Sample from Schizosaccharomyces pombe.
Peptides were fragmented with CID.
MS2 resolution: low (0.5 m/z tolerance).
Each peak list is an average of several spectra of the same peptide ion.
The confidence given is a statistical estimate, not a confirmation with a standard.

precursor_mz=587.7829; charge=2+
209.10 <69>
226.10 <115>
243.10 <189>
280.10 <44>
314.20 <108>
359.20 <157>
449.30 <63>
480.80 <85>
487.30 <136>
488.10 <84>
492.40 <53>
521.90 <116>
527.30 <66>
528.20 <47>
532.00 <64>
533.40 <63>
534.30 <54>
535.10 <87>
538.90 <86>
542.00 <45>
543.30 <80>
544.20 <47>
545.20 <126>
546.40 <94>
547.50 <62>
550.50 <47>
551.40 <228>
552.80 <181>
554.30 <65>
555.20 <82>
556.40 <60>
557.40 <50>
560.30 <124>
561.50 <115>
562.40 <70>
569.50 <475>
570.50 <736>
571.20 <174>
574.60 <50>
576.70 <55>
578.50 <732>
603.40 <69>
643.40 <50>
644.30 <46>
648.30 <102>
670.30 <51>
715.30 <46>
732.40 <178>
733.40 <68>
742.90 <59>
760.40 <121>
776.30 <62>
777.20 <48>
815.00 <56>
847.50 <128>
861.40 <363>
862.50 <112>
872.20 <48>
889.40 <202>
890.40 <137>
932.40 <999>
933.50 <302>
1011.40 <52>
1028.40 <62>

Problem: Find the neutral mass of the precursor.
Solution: 1173.551 Da, which is the difference m/z − 1.00728 multiplied by 2.

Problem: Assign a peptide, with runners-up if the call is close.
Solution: NQAEEDEIVK (prob. 99%)

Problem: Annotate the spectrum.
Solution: 359.20 -> y3 +IVK | 603.40 -> y5 +DE | 732.40 -> y6 +E | 861.40 -> y7 +E | 932.40 -> y8 +A | 243.10 -> b2 +NQ | 314.20 -> b3 +A | 1028.40 -> b9 | 715.30 -> y6-NH3 | 521.90 -> y9-H2O²⁺ | 226.10 -> b2-NH3 | 554.30 -> b5-H2O | 555.20 -> b5-NH3 | 670.30 -> b6-NH3 | 1011.40 -> b9-NH3 | 578.50 -> parent-H2O²⁺ | 733.40 -> y6 13C | 862.50 -> y7 13C | 933.50 -> y8 13C

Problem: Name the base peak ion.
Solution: m/z 932.40 is identified as y8, representing the last 8 residues (AEEDEIVK), charge 1+.

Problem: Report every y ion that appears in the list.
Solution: y3, y5, y6, y7 and y8.

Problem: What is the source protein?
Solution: Uncharacterized protein C22E12.18 (SPAC22E12.18, Q10368), residues 8 to 17.

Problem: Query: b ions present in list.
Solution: b2, b3 and b9.